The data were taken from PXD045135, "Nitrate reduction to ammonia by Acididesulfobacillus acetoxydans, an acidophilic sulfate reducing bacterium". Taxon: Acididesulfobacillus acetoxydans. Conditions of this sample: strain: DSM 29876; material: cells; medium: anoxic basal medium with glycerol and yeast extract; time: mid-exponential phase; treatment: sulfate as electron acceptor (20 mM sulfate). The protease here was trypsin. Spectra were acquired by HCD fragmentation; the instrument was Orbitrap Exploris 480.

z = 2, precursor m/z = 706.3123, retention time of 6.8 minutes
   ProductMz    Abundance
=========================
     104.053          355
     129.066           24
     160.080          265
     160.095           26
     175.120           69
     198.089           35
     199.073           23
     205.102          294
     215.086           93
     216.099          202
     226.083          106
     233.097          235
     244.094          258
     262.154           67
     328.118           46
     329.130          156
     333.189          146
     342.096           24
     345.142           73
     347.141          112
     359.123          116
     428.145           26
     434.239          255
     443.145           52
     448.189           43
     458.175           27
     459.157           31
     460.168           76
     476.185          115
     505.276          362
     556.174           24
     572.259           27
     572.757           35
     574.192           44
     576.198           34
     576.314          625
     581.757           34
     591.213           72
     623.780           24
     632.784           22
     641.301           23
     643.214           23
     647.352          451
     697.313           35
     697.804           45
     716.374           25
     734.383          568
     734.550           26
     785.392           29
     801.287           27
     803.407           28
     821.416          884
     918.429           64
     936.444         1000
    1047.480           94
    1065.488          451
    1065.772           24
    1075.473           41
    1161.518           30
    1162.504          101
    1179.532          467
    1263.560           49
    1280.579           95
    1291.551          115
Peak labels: 175.12 = y1 +R | 262.15 = y2 +S | 333.19 = y3 +A | 434.24 = y4 +T | 505.28 = y5 +A | 576.31 = y6 +A | 647.35 = y7 +A | 734.38 = y8 +S | 821.42 = y9 +S | 936.44 = y10 +D | 1065.49 = y11 +E | 1179.53 = y12 +N | 1280.58 = y13 +T | 233.10 = b2 +MT | 347.14 = b3 +N | 476.19 = b4 +E | 591.21 = b5 +D | 716.37 = y8-H2O | 803.41 = y9-H2O | 918.43 = y10-H2O | 1047.48 = y11-H2O | 1161.52 = y12-H2O | 1162.50 = y12-NH3 | 581.76 = y12-NH3 2+ | 1263.56 = y13-NH3 | 215.09 = b2-H2O | 329.13 = b3-H2O | 458.18 = b4-H2O | 459.16 = b4-NH3 | 205.10 = a2 | 448.19 = a4 | 697.31 = precursor-H2O 2+ | 697.80 = precursor-NH3 2+ | 198.09 = internal-TN-H2O | 216.10 = internal-TN | 226.08 = internal-NE-H2O | 244.09 = internal-NE | 345.14 = internal-TNE | 359.12 = internal-NED | 460.17 = internal-TNED | 104.05 = imm. M
Candidate sequences:
1) MTNEDSSAAATASR | high
Formula: C53H90N18O25S
Monoisotopic mass: 1410.6045 Da
Share of listed intensity explained: 89%
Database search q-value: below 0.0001
Source protein: 2,3-bisphosphoglycerate-independent phosphoglycerate mutase (gpmI, A0A8S0X310)
Residues: 1-14
Species: Acididesulfobacillus acetoxydans
Measured neutral mass: 1410.610 Da
Residues whose order the peaks leave open: none